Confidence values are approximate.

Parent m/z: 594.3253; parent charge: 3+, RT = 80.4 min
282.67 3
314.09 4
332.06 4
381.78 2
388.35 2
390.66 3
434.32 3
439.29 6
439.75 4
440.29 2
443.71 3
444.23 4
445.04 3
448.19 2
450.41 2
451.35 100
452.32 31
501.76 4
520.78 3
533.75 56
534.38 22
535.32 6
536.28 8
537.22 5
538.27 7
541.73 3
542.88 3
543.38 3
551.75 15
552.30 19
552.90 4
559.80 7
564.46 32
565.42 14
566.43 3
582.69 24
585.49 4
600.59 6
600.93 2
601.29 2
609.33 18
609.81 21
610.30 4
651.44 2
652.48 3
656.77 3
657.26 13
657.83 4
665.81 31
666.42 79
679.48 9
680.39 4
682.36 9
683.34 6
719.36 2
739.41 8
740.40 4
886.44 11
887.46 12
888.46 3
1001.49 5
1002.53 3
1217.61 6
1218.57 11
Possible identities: {"[TMTpro]-ETFGFDTDLK[TMTpro]": 0.99}
PTMs: a TMTpro tag on the N-terminus and a TMTpro tag on K10 | Elemental formula: C69[13C]14H127N13[15N]4O25 | Theoretical neutral mass: 1779.9540 Da | Error: +0.0 ppm | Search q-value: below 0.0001 | Protein: Nickel uptake regulation protein NUR / Ferric uptake regulation protein FUR (KY5_3784c, A0A291QAY9) | Position in protein: 123-132 | Order taken from the database: E1-F3
Marked peaks:
451.35	y1
564.46	y2
452.32	y1 isotope
665.81	b9++
609.33	b8++
551.75	b7++
565.42	y2 isotope
657.26	b9-H2O++ or b9-NH3++
886.44	b5
679.48	y3
682.36	b3
739.41	b4
1217.61	b8
1001.49	b6
740.40	b4 isotope
680.39	y3 isotope
443.71	b5++
542.88	b7-H2O++
1002.53	b6 isotope
448.19	y5++

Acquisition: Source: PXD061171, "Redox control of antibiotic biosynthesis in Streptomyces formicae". The sample comes from Streptomyces formicae. Sample conditions: material: whole-cell biomass; medium: SFM agar; time: 5 days growth. Proteins were proteolysed with trypsin. MS/MS on Orbitrap Eclipse, fragmentation by CID. Fragments were measured at unit resolution, so match them within 0.5 m/z.